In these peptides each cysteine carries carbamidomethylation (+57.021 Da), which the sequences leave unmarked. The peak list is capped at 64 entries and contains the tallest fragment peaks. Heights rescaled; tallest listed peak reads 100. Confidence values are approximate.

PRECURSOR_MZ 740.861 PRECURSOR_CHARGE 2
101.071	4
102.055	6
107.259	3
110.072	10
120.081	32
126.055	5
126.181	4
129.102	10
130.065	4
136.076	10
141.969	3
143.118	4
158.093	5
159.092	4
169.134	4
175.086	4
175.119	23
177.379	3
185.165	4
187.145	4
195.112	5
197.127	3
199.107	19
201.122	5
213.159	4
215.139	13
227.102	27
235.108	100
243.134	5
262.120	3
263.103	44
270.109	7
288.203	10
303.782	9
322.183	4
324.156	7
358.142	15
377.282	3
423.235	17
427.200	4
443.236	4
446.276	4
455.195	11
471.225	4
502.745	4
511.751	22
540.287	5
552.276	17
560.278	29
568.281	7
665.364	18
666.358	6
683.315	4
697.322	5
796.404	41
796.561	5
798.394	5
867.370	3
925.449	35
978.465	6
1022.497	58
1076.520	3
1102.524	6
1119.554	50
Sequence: DFVPPEMIETFR
Estimated probability: 0.99
Modified residues: none
Formula: C68H101N15O20S
Intensity explained: 80%
Backbone bonds with an ion: 10 of 11
Measured neutral mass: 1479.707 Da
Assigned peaks:
m/z 102.06: imm. E
m/z 120.08: imm. F
m/z 158.09: y1-NH3
m/z 169.13: int(VP-CO)
m/z 175.12: y1
m/z 195.11: int(PP)
m/z 197.13: int(VP)
m/z 199.11: int(PE-CO)
m/z 215.14: int(IE-CO)
m/z 227.10: int(PE)
m/z 235.11: a2
m/z 243.13: int(IE)
m/z 263.10: b2
m/z 322.18: y2
m/z 324.16: int(PPE)
m/z 358.14: int(PEM)
m/z 423.24: y3
m/z 455.20: int(PPEM)
m/z 471.23: int(PEMI)
m/z 502.75: y8-H2O(2+)
m/z 511.75: y8(2+)
m/z 552.28: y4
m/z 560.28: y9(2+)
m/z 568.28: int(PPEMI)
m/z 665.36: y5
m/z 697.32: int(PPEMIE)
m/z 796.40: y6
m/z 925.45: y7
m/z 1022.50: y8
m/z 1102.52: y9-NH3
m/z 1119.55: y9

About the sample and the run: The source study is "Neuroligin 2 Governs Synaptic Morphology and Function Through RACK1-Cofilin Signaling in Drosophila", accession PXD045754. Sample from Drosophila melanogaster. Recorded for this sample: extract: affinity pull-down. Digestion was done with trypsin. The mass spectrometer used was Q Exactive, with HCD as the fragmentation method.